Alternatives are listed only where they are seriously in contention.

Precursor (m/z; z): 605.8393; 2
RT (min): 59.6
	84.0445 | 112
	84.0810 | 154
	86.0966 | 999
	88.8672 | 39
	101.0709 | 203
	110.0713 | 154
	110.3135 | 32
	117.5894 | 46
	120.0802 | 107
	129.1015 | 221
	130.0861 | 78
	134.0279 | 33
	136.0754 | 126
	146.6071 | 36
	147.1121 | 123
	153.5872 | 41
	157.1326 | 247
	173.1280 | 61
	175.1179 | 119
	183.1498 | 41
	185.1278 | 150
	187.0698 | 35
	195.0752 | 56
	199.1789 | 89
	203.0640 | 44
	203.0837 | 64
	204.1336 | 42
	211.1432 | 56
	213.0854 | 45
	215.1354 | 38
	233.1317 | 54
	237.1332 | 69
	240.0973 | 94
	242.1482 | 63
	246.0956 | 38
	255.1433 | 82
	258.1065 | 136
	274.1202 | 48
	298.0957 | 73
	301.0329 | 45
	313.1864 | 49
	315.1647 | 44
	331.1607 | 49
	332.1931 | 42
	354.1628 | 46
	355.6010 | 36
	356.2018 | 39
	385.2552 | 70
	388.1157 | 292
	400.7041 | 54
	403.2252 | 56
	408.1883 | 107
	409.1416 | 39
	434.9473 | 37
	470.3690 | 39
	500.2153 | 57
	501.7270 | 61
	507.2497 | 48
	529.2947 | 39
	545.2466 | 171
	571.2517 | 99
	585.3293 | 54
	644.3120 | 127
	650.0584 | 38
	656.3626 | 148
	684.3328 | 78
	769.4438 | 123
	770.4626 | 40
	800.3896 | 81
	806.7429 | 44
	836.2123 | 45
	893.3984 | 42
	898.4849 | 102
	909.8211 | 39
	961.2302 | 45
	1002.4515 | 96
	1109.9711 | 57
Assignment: AIQELAAELPR [0.99]
Modified residues: none
Calculated mass: 1209.6717 Da
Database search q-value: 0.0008
Protein: Lon protease (lon, A0A0K2GCP9)
Protein's organism: Nitrospira moscoviensis
Observed mass: 1209.664 Da
Identified fragments: [(175.12, "y_1"), (385.26, "y_3"), (585.33, "y_5"), (656.36, "y_6"), (769.44, "y_7"), (898.48, "y_8"), (185.13, "b_2"), (313.19, "b_3"), (255.14, "y_2-NH3"), (157.13, "a_2"), (84.04, "immonium E-H2O"), (86.10, "immonium L/I"), (101.07, "immonium Q")]

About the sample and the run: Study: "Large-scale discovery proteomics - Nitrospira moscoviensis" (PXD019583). The origin of the sample is Nitrospira moscoviensis. The sample: run type: fraction series; strain: M-1; genome: NZ_CP011801.1; material: cells; medium: NOB mineral salts medium with nitrite; setting: membrane bioreactor, steady state; extract: soluble protein fraction, high pH reversed-phase fractionated; fraction: high pH fraction 3. The proteins underwent trypsin digestion. The instrument in this experiment was Q Exactive.